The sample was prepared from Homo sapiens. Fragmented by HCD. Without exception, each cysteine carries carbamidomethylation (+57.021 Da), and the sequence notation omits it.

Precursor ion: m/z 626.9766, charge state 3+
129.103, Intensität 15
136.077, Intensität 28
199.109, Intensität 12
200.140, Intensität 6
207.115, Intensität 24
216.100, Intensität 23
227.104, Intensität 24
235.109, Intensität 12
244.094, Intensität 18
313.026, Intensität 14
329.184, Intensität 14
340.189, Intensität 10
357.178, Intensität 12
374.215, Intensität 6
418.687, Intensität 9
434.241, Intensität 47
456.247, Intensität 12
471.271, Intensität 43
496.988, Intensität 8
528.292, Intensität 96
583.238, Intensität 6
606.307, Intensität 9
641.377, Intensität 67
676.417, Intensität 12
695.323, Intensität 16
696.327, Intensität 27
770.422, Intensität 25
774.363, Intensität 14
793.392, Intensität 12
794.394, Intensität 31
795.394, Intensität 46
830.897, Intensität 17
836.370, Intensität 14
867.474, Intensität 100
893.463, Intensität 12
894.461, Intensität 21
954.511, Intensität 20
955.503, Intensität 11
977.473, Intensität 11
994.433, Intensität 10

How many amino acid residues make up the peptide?
It has 19 residues.

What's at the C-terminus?
R, that is, arginine.

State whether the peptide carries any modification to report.
None to report.

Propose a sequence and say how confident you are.
YAGSSGLMSASPELGPAQR - 99%

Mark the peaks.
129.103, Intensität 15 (?)
136.077, Intensität 28 (imm Y)
199.109, Intensität 12 (int PE-CO)
200.140, Intensität 6 (?)
207.115, Intensität 24 (a2+)
216.100, Intensität 23 (int AGS)
227.104, Intensität 24 (int PE)
235.109, Intensität 12 (b2+)
244.094, Intensität 18 (?)
313.026, Intensität 14 (?)
329.184, Intensität 14 (?)
340.189, Intensität 10 (int PEL)
357.178, Intensität 12 (?)
374.215, Intensität 6 (y3+)
418.687, Intensität 9 (?)
434.241, Intensität 47 (y8++)
456.247, Intensität 12 (?)
471.271, Intensität 43 (y4+)
496.988, Intensität 8 (?)
528.292, Intensität 96 (y5+)
583.238, Intensität 6 (?)
606.307, Intensität 9 (?)
641.377, Intensität 67 (y6+)
676.417, Intensität 12 (?)
695.323, Intensität 16 (?)
696.327, Intensität 27 (?)
770.422, Intensität 25 (y7+)
774.363, Intensität 14 (?)
793.392, Intensität 12 (?)
794.394, Intensität 31 (y16++)
795.394, Intensität 46 (?)
830.897, Intensität 17 (?)
836.370, Intensität 14 (b9-H2O+)
867.474, Intensität 100 (y8+)
893.463, Intensität 12 (?)
894.461, Intensität 21 (?)
954.511, Intensität 20 (y9+)
955.503, Intensität 11 (?)
977.473, Intensität 11 (?)
994.433, Intensität 10 (b11-H2O+)

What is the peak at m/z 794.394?
The m/z 794.394 peak is y16++, meaning the last 16 residues (SSGLMSASPELGPAQR), charge 2+.